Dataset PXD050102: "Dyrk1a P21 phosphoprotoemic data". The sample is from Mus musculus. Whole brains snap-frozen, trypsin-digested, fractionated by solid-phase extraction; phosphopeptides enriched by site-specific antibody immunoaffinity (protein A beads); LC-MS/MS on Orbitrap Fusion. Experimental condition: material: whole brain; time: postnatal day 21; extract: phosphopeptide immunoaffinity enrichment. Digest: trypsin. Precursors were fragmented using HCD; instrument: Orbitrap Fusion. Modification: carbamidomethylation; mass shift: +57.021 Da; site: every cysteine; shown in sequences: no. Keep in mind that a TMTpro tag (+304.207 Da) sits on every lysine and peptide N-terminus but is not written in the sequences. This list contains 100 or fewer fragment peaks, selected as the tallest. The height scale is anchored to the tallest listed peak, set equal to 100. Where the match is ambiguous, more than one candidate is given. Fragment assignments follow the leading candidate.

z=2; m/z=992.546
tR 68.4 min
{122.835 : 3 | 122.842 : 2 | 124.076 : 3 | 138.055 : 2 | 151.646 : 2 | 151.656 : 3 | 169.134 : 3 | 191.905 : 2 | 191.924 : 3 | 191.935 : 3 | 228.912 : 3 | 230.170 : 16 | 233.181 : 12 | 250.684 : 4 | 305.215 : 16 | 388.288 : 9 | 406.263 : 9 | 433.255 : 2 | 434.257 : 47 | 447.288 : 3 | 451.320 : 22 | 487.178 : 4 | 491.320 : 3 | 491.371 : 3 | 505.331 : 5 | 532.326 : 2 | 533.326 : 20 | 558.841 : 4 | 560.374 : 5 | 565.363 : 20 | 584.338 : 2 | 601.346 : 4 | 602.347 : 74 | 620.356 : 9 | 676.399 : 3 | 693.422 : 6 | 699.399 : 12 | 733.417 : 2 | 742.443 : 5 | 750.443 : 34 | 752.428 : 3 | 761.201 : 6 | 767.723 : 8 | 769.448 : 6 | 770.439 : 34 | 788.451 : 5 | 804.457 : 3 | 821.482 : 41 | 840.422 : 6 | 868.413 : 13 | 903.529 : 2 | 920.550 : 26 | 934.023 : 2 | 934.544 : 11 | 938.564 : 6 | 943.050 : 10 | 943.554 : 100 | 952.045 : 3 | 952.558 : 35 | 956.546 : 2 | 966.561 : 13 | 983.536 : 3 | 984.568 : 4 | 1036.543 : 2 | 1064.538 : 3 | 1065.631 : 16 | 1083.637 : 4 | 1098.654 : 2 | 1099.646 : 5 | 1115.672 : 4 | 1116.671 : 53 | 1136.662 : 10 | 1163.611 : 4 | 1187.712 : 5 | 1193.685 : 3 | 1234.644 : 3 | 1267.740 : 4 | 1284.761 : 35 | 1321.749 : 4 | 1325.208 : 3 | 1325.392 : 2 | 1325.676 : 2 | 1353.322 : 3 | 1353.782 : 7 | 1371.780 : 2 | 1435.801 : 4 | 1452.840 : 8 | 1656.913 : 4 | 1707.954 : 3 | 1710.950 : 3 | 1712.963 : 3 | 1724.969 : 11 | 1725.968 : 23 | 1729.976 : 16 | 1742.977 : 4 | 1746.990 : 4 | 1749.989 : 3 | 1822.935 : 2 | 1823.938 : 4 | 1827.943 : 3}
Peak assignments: 451.320 (y1+), 565.363 (y2+), 693.422 (y3+), 750.443 (y4+), 821.482 (y5+), 920.550 (y6+), 1116.671 (y8+), 558.841 (y8++), 1187.712 (y9+), 1284.761 (y10+), 434.257 (b1+), 533.326 (b2+), 868.413 (b5+), 1064.538 (b7+), 1163.611 (b8+), 1234.644 (b9+), 676.399 (y3-NH3+), 733.417 (y4-NH3+), 804.457 (y5-NH3+), 903.529 (y6-NH3+), 1099.646 (y8-NH3+), 1267.740 (y10-NH3+), 1353.782 (y11-H3PO4+), 1452.840 (y12-H3PO4+), 602.347 (b3-H3PO4+), 699.399 (b4-H3PO4+), 770.439 (b5-H3PO4+), 966.561 (b7-H3PO4+), 1065.631 (b8-H3PO4+), 1136.662 (b9-H3PO4+), 1193.685 (b10-H3PO4+), 1321.749 (b11-H3PO4+), 1435.801 (b12-H3PO4+), 406.263 (a1+), 505.331 (a2+), 840.422 (a5+), 1036.543 (a7+), 943.554 (precursor-H3PO4++), 983.536 (precursor-H2O++), 305.215 (intact tag)
ID: EVS[Phospho]PAPVVAGQNK
How sure: 0.99
Close rivals: none
Modified residues: phosphorylation on S3; Formula: C72[13C]14H145N18[15N]4O28P; Monoisotopic mass: 1983.0687 Da; Explained intensity: 68%; Backbone bonds with an ion: 11 of 12; Precursor neutral mass: 1983.077 Da